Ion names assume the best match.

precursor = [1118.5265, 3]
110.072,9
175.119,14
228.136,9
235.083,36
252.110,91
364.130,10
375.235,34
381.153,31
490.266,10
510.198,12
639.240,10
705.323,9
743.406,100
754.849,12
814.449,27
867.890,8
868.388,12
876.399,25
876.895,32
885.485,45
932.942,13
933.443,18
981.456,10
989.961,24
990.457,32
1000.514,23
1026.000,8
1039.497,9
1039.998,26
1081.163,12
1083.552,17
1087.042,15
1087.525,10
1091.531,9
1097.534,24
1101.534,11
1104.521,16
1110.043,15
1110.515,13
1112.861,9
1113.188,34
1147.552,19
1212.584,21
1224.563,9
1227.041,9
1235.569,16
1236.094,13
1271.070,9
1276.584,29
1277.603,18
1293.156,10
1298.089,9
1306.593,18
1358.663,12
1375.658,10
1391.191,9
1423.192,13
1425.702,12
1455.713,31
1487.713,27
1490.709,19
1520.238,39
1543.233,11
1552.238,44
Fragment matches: 175.119 is y1, 375.235 is y3, 490.266 is y4, 743.406 is y7, 814.449 is y8, 885.485 is y9, 1000.514 is y10, 1147.552 is y11, 1276.584 is y12, 1375.658 is y13, 252.110 is b2, 381.153 is b3, 510.198 is b4, 639.240 is b5, 1224.563 is b10, 705.323 is b12++, 754.849 is b13++, 876.399 is b16++, 932.942 is b17++, 989.961 is b18++, 1039.497 is b19++, 1083.552 is y11-CH4SO, 1425.702 is y14-CH4SO, 1543.233 is y29-NH3++, 235.083 is b2-NH3, 364.130 is b3-NH3, 1490.709 is b13-H2O, 867.890 is b16-NH3++, 981.456 is b18-NH3++, 1112.861 is precursor-NH3+++, 228.136 is internal-QV, 110.072 is imm(H), 868.388 is b16-NH3++ isotope, 876.895 is b16++ isotope, 933.443 is b17++ isotope, 990.457 is b18++ isotope, 1113.188 is precursor-NH3+++ isotope
Candidate: NHEEEMNALRGQVGGEINVEM[Oxidation]DAAPGVDLSR
Posterior probability: 99%
Next best: none in contention
Modifications: oxidation on M21
Elemental formula: C136H221N43O52S2
Error: +4.9 ppm
Intensity explained: 65%
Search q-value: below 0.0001
From protein: Keratin, type I cytoskeletal 17 (KRT17, Q04695)
Protein's organism: Homo sapiens
Observed mass: 3352.558 Da
Order not shown by the fragments: N1-H2, M6-R10, G11-Q12, G14-E16, P25-V27, L29-S30

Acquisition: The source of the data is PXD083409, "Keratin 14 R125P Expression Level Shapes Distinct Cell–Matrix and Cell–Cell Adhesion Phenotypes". Organism: Homo sapiens. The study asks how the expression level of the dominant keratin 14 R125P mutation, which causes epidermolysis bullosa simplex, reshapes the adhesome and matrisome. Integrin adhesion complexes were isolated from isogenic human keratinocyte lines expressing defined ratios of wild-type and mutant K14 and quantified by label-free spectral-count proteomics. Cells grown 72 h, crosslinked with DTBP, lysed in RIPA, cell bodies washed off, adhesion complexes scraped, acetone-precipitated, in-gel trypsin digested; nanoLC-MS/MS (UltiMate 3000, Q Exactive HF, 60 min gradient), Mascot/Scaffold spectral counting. Conditions of this sample: material: integrin adhesion complexes from keratinocytes; time: 72 h culture; extract: DTBP-crosslinked integrin adhesion complex isolation, in-gel trypsin digestion. Cleaved with trypsin. Instrument used: Q Exactive HF.